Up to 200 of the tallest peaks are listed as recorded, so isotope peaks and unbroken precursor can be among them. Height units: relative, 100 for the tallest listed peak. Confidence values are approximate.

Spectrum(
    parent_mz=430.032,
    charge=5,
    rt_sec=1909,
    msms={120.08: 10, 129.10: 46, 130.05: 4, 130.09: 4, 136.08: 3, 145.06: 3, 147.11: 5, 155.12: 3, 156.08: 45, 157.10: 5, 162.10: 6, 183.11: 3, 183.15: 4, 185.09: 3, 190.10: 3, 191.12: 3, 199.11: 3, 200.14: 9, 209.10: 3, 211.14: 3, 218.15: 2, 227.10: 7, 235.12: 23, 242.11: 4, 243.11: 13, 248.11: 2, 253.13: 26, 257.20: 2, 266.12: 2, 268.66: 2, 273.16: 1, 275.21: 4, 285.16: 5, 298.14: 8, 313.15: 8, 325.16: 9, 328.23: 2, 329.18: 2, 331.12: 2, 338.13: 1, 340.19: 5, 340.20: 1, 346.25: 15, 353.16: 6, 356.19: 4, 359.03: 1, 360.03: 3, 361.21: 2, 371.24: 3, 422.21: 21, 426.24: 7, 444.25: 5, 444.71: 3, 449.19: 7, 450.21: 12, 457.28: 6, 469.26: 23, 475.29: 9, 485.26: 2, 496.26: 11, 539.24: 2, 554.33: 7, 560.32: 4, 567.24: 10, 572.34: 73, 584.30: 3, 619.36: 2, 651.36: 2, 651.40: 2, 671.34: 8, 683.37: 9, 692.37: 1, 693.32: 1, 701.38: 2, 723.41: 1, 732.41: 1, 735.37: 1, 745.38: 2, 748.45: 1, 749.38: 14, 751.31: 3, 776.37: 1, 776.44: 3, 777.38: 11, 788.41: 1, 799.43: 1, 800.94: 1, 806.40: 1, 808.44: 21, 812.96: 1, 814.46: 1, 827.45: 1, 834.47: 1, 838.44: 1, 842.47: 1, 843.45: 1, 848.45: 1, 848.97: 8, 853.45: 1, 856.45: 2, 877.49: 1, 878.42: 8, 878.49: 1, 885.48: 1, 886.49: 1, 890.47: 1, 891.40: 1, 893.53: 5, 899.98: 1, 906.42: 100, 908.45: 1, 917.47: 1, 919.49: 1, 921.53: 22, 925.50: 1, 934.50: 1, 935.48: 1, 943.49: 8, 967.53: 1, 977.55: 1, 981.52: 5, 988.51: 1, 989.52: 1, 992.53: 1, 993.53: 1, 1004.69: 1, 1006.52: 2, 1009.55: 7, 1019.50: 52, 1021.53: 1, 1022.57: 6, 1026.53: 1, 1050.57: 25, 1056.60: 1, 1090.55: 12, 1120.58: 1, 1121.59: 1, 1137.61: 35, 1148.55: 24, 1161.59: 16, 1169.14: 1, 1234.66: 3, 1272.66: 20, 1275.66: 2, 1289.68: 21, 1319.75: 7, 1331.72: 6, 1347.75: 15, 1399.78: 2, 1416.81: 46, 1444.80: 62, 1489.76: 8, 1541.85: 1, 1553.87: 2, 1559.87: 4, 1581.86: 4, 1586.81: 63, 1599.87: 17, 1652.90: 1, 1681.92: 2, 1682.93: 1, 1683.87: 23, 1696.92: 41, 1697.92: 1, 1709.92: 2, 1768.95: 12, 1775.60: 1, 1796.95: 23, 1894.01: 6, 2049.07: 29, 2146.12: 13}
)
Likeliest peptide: PSGAHPSVRQTPSRQPPLPH
Est. probability: 99%
Modified residues: none | Calculated monoisotopic mass: 2145.1192 Da | Share of listed intensity explained: 27% | Cleavages seen: 10 of 19 | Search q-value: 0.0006 | From protein: KH domain-containing, RNA-binding, signal transduction-associated protein 1 (KHDRBS1, Q07666) | Position in protein: 23-42 | Observed mass: 2145.124 Da | Order not shown by the fragments: S7-Q15, P17-L18
Interpreted peaks: 1586.81 b15, 156.08 y1, 1696.92 y15, 2049.07 y19, 253.13 y2, 235.12 y2-H2O, 1683.87 b16, 422.21 a5, 1599.87 y14, 2146.12 p, 450.21 b5, 848.97 y15 2+, 313.15 b4, 353.16 internal-SGAH, 1894.01 b18, 157.10 a2, 981.52 y18 2+, 285.16 a4, 560.32 y5, 1581.86 y14-H2O, 242.11 b3, 185.09 b2, 266.12 internal-GAH, 1697.92 y15 isotope, 827.45 y7-NH3

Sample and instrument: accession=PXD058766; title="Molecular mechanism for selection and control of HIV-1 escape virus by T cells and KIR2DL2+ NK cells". The study covers Homo sapiens and Human immunodeficiency virus 1. Sample conditions: strain: CD4.221-C*12:02; material: B lymphoblastoid cells; treatment: HIV-1 NL4-3 PolV472A infection; genotype: virus Pol V472A mutant; time: 3 days post infection; extract: HLA class I peptides (W6/32 immunoprecipitation); fraction: even fraction pool. Digestion protocol: none (no protease). Mass spectrometer: Q Exactive HF.